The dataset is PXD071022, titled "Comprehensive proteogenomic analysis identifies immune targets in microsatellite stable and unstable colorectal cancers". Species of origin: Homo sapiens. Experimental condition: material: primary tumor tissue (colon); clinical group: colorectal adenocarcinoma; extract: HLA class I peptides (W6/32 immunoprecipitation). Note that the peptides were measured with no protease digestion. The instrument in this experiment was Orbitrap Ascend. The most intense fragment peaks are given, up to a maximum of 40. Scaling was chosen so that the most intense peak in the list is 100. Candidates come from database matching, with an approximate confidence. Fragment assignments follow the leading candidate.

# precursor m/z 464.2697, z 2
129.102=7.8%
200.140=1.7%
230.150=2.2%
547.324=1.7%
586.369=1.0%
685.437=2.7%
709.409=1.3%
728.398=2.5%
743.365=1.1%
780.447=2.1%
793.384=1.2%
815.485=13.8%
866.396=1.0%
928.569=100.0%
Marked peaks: 728.398 -> y6, 200.140 -> b2 +AK, 547.324 -> b5 +FVT
Possible peptides:
#1 AKFVTKAY [fairly confident, 85%]
PTMs: none | Formula: C45H70N10O11 | Calculated mass: 926.5226 Da | Intensity explained: 4% | Cleavages seen: 2 of 7 | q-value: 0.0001 | Observed mass: 926.525 Da | Stretches of unproven order: A1-K2, F3-T5, K6-Y8